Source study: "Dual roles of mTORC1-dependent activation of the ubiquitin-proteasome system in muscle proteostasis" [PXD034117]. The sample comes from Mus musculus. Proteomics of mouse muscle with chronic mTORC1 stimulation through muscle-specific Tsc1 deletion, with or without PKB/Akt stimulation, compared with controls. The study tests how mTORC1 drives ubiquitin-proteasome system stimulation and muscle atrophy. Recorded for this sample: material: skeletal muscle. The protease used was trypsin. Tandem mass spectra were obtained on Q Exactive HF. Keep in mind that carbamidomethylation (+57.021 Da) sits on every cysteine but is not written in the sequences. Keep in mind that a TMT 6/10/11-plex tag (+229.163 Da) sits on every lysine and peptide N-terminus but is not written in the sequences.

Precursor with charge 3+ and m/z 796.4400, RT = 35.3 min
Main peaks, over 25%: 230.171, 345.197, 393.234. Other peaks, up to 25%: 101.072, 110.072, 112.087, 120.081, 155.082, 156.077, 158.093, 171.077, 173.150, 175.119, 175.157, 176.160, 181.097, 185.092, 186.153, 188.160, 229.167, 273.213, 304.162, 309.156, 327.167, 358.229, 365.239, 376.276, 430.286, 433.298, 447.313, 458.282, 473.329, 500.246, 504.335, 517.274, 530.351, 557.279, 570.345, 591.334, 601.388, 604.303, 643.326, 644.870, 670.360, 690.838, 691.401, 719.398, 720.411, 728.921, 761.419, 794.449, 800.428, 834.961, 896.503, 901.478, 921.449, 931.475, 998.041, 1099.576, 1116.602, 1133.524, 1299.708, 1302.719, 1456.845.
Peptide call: YPTQPDKPTTPVSPSASR
Conf.: high, 99%
Modified residues: only the fixed ones
Monoisotopic mass: 2386.2898 Da
Precursor error: +3.5 ppm
Bonds covered: 10 of 17
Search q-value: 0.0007
Measured neutral mass: 2386.298 Da
What each peak is: 230.171 tag ion, 393.234 b1+, 728.921 y12++, 1099.576 y11+, 365.239 a1+, 800.428 y8+, 175.119 y1+, 931.475 b6+, 834.961 y14++, 719.398 b4+, 517.274 y5+, 644.870 b7++, 309.156 PTQ-H2O internal, 998.041 y17++, 604.303 y6+, 691.401 a4+, 101.072 Q immonium, 500.246 y5-NH3+, 896.503 PTQPDK internal, 570.345 PDK internal, 901.478 y9+, 591.334 b3+, 158.093 y1-NH3+, 112.087 R-NH3 immonium, 1456.845 y12+, 720.411 y12-NH3++, 794.449 b10++, 327.167 PTQ internal